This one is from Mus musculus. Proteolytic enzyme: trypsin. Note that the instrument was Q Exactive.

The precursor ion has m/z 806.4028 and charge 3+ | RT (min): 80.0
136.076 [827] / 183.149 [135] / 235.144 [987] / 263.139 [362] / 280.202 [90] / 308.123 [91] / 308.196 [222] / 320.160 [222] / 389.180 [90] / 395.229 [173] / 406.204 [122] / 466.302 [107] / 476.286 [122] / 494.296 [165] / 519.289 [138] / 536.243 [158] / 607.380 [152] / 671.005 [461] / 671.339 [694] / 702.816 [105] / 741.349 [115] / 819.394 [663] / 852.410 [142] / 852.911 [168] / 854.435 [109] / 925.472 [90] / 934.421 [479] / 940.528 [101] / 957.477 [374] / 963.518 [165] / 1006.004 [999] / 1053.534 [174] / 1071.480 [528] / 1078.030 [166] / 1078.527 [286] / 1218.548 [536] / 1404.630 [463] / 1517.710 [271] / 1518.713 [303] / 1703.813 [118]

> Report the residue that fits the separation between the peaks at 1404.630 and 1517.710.
Between the peaks lies a gap of 113.080, matching leucine or isoleucine (L/I), for which the residue mass is 113.084.

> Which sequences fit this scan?
VYGSPPISVLWFHDGNEISSGR
Posterior probability: 99%

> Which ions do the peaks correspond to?
136.076 imm. Y, 235.144 a2, 263.139 b2, 308.123 internal YGS, 308.196 internal PPI, 320.160 b3, 389.180 b4-H2O, 395.229 internal SPPI, 406.204 y4, 494.296 internal PPISV, 519.289 y5, 536.243 y10(2+), 607.380 internal PPISVL, 702.816 y12(2+), 819.394 y8, 852.410 y15(2+), 852.911 y15(2+)+i, 934.421 y9, 957.477 y17(2+), 1006.004 y18(2+), 1071.480 y10, 1078.030 y20(2+), 1078.527 y20(2+)+i, 1218.548 y11, 1404.630 y12, 1517.710 y13, 1518.713 y13+i, 1703.813 y15

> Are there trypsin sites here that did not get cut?
No site was missed.

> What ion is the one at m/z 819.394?
The ion y8 accounts for m/z 819.394: the last 8 residues (GNEISSGR), charge 1+.

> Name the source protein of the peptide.
Titin (Ttn, A2ASS6), residues 8593 to 8614.